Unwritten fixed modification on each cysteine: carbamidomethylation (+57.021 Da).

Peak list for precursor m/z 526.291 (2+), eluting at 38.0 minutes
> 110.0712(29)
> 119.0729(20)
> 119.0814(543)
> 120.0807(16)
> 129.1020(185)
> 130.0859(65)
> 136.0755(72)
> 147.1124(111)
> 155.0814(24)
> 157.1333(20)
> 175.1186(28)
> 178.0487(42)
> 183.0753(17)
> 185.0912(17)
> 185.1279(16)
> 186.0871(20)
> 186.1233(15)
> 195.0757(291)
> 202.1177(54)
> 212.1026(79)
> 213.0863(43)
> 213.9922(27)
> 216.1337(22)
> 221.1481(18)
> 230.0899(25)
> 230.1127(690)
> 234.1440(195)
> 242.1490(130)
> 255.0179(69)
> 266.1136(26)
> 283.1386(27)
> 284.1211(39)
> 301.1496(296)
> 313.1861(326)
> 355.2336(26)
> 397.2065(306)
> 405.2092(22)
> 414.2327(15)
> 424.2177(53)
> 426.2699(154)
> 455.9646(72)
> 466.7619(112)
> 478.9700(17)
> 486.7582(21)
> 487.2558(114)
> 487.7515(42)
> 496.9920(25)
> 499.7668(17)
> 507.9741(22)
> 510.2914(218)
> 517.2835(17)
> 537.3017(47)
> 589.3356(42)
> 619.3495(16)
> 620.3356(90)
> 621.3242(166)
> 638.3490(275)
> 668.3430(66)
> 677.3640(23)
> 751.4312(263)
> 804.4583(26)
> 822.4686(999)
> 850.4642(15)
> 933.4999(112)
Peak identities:
147.1124 y1
234.1440 y2
397.2065 y3
510.2914 y4
638.3490 y5
751.4312 y6
822.4686 y7
230.1127 b2
301.1496 b3
414.2327 b4
129.1020 y1-H2O
130.0859 y1-NH3
216.1337 y2-H2O
620.3356 y5-H2O
621.3242 y5-NH3
804.4583 y7-H2O
933.4999 y8-NH3
466.7619 y8-H2O++
212.1026 b2-H2O
213.0863 b2-NH3
283.1386 b3-H2O
284.1211 b3-NH3
202.1177 a2
517.2835 precursor-H2O++
157.1333 int. AI-CO
185.1279 int. AI
242.1490 int. IQ
313.1861 int. QAI
355.2336 int. IQL
405.2092 int. QLY
426.2699 int. AIQL
136.0755 Imm-Y
Peptide matches:
1) TQAIQLYSK | very high
Modifications: none
Theoretical neutral mass: 1050.5710 Da
Explained intensity: 74%
Species: Homo sapiens

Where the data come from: The sample derives from Homo sapiens. Fragmentation by HCD.